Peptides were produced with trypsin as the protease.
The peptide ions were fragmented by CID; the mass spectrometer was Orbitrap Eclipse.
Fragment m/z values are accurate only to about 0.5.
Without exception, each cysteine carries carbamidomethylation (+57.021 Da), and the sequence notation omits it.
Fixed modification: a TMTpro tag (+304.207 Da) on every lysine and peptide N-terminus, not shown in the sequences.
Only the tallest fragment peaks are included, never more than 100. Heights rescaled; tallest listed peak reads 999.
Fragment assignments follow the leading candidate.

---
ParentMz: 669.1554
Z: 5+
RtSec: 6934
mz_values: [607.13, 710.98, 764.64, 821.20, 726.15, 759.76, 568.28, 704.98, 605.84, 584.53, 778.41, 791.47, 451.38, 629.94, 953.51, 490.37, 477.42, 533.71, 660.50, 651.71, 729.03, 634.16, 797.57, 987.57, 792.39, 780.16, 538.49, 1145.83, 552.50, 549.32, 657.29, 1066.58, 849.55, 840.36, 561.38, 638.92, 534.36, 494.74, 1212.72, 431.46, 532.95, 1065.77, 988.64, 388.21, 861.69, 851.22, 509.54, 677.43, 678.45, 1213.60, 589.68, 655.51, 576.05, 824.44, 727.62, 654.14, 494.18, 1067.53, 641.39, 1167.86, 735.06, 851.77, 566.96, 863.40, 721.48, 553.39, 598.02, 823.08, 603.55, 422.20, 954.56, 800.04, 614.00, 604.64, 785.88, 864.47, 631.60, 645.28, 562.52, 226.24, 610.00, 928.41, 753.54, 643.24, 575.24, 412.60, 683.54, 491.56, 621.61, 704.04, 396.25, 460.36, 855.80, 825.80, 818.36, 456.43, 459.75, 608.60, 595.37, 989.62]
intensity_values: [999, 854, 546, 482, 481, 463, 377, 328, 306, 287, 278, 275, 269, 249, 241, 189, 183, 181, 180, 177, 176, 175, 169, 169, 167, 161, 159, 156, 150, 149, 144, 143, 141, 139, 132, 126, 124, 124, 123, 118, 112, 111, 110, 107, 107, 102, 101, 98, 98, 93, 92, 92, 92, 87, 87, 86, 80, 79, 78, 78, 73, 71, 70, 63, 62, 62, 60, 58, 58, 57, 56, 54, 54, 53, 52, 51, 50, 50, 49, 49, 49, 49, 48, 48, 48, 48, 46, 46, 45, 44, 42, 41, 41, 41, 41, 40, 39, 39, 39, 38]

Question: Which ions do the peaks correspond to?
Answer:
y3 460.36
y4 561.38
y5 660.50
y6 791.47
y6^2 396.25
y8 987.57
y10 1212.72
y10^2 607.13
y11^2 823.08
y12^2 851.77
y12^3 568.28
y13^3 605.84
y16^3 726.15
y17^3 759.76
b4 677.43
b5 824.44
b6 953.51
b7 1066.58
b11^2 764.64
b12^2 821.20
b13^2 849.55
b14^2 1065.77
y19^3 or b13-H2O^2 840.36
y4 13C 562.52
y6 13C 792.39
b6 13C 954.56
y8 13C 988.64
b7 13C 1067.53
y10 13C 1213.60

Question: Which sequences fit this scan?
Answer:
1) EGDAFELTCEAIGKPQPVMVTWVR (prob. 99%)